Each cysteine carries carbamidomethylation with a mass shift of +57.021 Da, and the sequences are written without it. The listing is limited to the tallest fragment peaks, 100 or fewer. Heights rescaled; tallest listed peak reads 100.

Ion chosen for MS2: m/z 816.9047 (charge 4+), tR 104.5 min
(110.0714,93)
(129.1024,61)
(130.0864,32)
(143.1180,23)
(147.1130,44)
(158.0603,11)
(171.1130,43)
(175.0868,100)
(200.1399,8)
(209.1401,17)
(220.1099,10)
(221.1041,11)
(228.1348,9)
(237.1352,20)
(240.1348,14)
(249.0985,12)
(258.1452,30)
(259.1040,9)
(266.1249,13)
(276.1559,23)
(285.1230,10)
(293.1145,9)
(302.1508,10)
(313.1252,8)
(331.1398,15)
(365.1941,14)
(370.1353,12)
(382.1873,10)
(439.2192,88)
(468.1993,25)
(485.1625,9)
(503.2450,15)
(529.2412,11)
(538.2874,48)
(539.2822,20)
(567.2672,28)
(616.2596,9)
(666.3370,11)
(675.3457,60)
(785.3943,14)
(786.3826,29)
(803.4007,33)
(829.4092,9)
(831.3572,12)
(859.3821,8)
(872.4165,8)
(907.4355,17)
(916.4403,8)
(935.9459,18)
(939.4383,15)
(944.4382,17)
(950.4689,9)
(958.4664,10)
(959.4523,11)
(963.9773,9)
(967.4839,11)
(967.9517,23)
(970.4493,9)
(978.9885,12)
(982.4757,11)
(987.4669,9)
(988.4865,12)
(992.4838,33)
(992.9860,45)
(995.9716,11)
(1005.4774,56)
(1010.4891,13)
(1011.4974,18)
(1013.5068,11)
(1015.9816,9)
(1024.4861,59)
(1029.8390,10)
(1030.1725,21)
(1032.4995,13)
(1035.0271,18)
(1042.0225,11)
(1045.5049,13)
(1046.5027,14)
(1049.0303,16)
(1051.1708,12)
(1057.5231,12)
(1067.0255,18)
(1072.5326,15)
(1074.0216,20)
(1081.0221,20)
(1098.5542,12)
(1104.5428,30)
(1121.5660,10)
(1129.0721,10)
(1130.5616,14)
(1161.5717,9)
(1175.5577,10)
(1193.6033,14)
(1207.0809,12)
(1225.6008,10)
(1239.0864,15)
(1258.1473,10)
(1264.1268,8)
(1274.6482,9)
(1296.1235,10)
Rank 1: LGGGSEDAKEIM(ox)QHRFFAGIVW(ox)QHVYEK (85%); alternatively anything else (15%)
Monoisotopic mass: 3263.5822 Da
Mass error: +2.3 ppm
Intensity explained: 60%
Species: Homo sapiens
Neutral mass: 3263.590 Da
Residues the ladder does not order: G4-D7, A8-K9, M12-A18
Peak assignments:
110.07,immonium H
129.10,y1-H2O
130.09,y1-NH3
143.12,a2
147.11,y1
171.11,b2
200.14,a3
209.14,int(HV-CO)
220.11,y3++
228.13,b3
237.14,int(HV)
258.15,y2-H2O
259.10,int(GGGS)
266.12,int(QH)
276.16,y2
293.11,int(YE)
302.15,int(VW(ox))
331.14,int(W(ox)Q)
365.19,int(QHV)
439.22,y3
468.20,int(W(ox)QH)
503.25,y7++
529.24,int(HVYE)
538.29,y4
567.27,int(VW(ox)QH)
616.26,b7
675.35,y5
785.39,y6-H2O
786.38,y6-NH3
803.40,y6
916.44,a10
944.44,b10
958.47,y15-NH3++
987.47,y7-H2O
995.97,b18++
1005.48,y7
1015.98,b19-NH3++
1024.49,b19++
1051.17,y27+++
1057.52,b11
1072.53,b20-NH3++
1081.02,b20++
1104.54,y8
1121.57,b21-H2O++
1130.56,b21++
1193.60,y19-CH4SO++
1225.60,y19++
1274.65,y10

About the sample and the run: Organism: Homo sapiens. Conditions of this sample: strain: HEK293T; material: cells; genotype: HA-AKT1 overexpression; time: 48 h post transfection; extract: HA immunoprecipitation, AKT1 gel band. The protease used was trypsin. Instrument: Orbitrap Fusion Lumos (fragmentation by HCD).